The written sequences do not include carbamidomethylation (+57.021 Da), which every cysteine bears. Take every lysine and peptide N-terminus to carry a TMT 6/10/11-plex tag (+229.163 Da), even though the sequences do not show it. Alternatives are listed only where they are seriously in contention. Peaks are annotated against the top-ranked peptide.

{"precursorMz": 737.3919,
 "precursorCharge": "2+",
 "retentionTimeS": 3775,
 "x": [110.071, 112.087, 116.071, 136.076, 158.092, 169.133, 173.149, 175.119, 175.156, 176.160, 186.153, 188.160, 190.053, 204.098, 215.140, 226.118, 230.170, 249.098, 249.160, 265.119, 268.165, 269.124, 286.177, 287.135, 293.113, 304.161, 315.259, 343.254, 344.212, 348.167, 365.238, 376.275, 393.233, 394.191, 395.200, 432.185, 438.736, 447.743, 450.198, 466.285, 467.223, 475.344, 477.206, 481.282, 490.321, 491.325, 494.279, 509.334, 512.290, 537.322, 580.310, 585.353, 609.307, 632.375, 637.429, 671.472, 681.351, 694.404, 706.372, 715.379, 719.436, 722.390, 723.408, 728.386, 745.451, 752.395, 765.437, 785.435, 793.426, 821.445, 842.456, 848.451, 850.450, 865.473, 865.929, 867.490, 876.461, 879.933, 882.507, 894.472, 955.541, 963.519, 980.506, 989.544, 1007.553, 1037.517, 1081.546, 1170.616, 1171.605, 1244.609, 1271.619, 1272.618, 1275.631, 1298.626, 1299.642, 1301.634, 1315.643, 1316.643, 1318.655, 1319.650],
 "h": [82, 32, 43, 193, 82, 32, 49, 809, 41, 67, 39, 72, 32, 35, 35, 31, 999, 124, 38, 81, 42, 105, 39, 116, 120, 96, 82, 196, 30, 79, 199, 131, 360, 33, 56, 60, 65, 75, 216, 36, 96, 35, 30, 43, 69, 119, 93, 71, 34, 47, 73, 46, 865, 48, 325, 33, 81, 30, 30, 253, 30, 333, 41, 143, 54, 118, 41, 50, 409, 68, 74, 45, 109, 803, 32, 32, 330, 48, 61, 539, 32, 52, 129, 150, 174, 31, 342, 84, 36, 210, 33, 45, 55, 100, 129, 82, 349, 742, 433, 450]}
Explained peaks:
ion	m/z
R-NH3 immonium	112.087
Y immonium	136.076
y1-NH3	158.092
y1	175.119
int. TI	215.140
tag ion	230.170
int. YE-CO	265.119
int. LAT-H2O	268.165
int. LAT	286.177
y2-NH3	287.135
int. YE	293.113
y2	304.161
a1	365.238
b1	393.233
y3-NH3	450.198
a2	466.285
y3	467.223
b2	494.279
y4	580.310
b3	609.307
y5	681.351
b4	722.390
precursor-H2O(2+)	728.386
y6	752.395
a5	765.437
b5	793.426
y7-NH3	848.451
y7	865.473
b6-H2O	876.461
b6	894.472
y8	980.506
b7-H2O	989.544
b7	1007.553
y9	1081.546
b8	1170.616
ID: YTDLATIYER (99%)
Monoisotopic mass: 1472.7714 Da | Intensity explained: 57% | Backbone bonds with an ion: 9 of 9 | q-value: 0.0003 | Neutral mass: 1472.769 Da | Order taken from the database: none

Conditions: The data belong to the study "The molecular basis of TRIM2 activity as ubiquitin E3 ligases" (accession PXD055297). The study covers Homo sapiens and Mus musculus. Sample conditions: method: TMT isobaric labelling, high pH reversed-phase fractionation, nanoLC-MS/MS DDA; fraction: fraction 10. Digestion enzyme: trypsin. Fragmented using HCD.